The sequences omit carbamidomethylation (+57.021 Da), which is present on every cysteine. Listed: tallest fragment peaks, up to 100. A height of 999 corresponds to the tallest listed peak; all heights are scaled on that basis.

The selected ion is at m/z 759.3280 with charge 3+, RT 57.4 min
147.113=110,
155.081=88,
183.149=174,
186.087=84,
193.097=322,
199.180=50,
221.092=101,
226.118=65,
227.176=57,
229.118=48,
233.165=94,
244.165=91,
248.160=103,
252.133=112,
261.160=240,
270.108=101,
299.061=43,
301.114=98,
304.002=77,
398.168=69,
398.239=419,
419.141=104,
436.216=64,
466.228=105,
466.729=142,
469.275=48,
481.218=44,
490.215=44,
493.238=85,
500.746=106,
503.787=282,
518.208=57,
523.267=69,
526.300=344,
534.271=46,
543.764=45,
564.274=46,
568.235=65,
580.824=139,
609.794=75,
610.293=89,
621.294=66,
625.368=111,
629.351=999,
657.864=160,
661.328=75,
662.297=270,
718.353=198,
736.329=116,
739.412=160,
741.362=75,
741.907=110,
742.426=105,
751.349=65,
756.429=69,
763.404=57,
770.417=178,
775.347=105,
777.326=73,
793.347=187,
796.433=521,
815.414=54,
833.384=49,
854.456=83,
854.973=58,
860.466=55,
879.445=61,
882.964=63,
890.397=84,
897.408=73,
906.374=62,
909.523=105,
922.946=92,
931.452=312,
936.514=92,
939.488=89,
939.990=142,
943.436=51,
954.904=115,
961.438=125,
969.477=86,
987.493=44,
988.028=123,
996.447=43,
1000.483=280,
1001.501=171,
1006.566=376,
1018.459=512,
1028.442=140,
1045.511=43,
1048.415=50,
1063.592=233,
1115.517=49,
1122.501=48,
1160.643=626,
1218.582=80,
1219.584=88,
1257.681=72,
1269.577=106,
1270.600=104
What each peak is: y1 at 147.113; y2 at 248.160; y6 at 662.297; y7 at 777.326; y8 at 906.374; y15^2 at 897.408; y16^2 at 954.904; y17^2 at 1028.442; b2 at 221.092; y17-CH4SO^2 at 996.447; a2 at 193.097
Peptide: GYFDEEM(ox)NRVLEDPSDDTK
Conf.: 90%
Monoisotopic mass: 2274.9587 Da | Precursor mass error: +1.5 ppm | Explained intensity: 11% | Bonds covered: 8 of 18 | Measured neutral mass: 2274.962 Da

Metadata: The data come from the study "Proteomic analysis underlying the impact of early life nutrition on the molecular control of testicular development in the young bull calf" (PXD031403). The specimen is from Bos taurus. Proteolysis was carried out with trypsin. Tandem mass spectra were obtained on Q Exactive by means of HCD fragmentation.